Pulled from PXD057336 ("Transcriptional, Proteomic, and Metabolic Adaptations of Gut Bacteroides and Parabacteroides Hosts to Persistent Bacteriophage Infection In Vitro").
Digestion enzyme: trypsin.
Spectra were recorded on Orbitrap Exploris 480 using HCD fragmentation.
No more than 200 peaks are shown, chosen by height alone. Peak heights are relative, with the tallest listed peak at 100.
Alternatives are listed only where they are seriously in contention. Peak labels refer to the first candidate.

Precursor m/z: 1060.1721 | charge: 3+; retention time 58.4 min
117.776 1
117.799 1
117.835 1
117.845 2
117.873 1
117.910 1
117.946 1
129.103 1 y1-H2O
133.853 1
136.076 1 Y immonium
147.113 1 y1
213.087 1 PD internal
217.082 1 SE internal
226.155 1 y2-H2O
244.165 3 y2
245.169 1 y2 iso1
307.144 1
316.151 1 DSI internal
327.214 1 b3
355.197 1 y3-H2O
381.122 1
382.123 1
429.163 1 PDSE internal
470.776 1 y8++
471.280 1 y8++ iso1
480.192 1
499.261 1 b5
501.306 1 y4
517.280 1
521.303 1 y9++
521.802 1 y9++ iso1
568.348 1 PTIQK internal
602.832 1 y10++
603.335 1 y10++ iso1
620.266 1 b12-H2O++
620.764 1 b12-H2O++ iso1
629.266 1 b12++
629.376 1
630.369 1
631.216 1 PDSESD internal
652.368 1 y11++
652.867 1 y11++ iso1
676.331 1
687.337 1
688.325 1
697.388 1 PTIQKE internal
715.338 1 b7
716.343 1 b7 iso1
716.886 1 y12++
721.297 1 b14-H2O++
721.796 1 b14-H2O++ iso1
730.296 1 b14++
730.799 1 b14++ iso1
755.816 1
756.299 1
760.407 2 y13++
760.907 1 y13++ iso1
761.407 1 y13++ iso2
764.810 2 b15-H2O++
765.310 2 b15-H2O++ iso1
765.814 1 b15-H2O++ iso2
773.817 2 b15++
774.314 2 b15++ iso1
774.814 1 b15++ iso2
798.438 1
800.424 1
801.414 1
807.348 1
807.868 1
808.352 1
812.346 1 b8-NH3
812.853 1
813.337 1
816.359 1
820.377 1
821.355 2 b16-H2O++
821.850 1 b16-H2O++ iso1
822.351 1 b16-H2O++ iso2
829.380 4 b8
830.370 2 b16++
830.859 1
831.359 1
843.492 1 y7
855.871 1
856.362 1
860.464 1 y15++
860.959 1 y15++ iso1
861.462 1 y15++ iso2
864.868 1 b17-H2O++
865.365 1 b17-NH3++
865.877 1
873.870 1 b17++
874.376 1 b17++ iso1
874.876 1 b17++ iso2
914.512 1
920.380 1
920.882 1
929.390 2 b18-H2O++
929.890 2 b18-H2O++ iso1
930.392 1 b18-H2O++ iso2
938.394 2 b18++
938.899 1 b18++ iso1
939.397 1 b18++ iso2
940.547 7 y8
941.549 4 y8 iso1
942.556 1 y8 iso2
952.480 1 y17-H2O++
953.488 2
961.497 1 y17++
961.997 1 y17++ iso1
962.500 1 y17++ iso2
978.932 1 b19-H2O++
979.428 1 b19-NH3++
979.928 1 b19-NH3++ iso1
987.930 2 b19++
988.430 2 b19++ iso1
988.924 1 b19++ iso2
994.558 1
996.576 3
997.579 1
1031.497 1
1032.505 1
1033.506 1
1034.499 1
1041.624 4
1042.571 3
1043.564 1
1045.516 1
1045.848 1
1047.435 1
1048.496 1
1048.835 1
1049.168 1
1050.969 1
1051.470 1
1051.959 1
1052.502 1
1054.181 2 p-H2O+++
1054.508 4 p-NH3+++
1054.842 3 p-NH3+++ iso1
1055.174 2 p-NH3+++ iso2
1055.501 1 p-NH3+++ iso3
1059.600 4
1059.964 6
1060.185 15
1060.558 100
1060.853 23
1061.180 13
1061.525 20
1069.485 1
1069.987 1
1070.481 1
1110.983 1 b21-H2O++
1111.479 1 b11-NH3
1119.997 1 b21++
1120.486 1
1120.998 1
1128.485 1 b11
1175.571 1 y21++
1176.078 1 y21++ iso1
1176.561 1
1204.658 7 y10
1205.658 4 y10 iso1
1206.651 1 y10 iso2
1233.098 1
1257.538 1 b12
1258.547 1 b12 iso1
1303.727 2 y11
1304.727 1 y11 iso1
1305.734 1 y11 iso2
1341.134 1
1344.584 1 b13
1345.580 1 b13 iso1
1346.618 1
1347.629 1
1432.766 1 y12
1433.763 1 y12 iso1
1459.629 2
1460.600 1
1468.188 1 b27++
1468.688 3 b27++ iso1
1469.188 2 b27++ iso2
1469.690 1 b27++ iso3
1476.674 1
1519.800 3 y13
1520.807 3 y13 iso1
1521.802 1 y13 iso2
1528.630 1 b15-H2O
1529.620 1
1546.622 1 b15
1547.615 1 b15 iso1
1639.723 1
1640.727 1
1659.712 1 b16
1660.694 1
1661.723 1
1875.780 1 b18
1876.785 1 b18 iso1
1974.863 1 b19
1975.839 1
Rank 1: GIRGDSENPDSESDSISEVYTPTIQKEPK
Match confidence: 0.99
PTMs: none
Chemical formula: C133H212N36O54
Calculated mass: 3177.4950 Da
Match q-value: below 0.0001
Protein's organism: Bacteroides intestinalis
Precursor neutral mass: 3177.494 Da